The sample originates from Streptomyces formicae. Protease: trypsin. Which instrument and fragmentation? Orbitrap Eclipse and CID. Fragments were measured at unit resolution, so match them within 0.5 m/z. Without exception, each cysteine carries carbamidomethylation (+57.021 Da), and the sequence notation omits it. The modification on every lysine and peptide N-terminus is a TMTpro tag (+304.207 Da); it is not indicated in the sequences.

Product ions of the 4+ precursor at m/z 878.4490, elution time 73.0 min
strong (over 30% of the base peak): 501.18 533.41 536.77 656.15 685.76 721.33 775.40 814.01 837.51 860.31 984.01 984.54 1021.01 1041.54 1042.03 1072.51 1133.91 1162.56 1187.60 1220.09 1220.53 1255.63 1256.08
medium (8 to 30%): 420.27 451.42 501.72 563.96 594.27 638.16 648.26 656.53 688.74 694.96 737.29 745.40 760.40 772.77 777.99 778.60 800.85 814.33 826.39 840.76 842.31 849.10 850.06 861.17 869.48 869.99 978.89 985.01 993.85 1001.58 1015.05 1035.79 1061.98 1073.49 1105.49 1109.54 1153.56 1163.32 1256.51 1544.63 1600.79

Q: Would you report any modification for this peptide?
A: No modifications to list.

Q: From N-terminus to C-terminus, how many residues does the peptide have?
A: Number of residues: 24.

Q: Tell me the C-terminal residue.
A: Lysine, written K.

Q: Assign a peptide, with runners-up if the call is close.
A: DLPDQQADGGQDPWELAEDGKDAK
Certainty: high

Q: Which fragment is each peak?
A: y13 2+ 1041.54, y12 2+ 984.01, y16 3+ 775.40, y17 2+ 1220.53, b2 533.41, b7 1072.51, y17 3+ 814.01, y18 2+ 1255.63, y18 3+ 837.51, y8 2+ 721.33, y15 2+ 1133.91, y16 2+ 1162.56, b8 1187.60, b4 745.40, b12 2+ 772.77, b1 420.27, b6 1001.58, y12 3+ 656.53, y13 3+ 694.96, y14 2+ 1105.49, y1 451.42, b7 iso1 1073.49, b12 1544.63, b15 2+ 978.89, y9 2+ 777.99, y5 2+ 563.96, b17-H2O 2+ 1061.98, b16 2+ 1035.79, y22 3+ 993.85

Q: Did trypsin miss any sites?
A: 1, after K21.

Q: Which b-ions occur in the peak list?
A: b1, b2, b4, b6, b7, b8, b12, b15 and b16.

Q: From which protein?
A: Uncharacterized protein (KY5_0119, A0A291Q0W4), residues 20 to 43.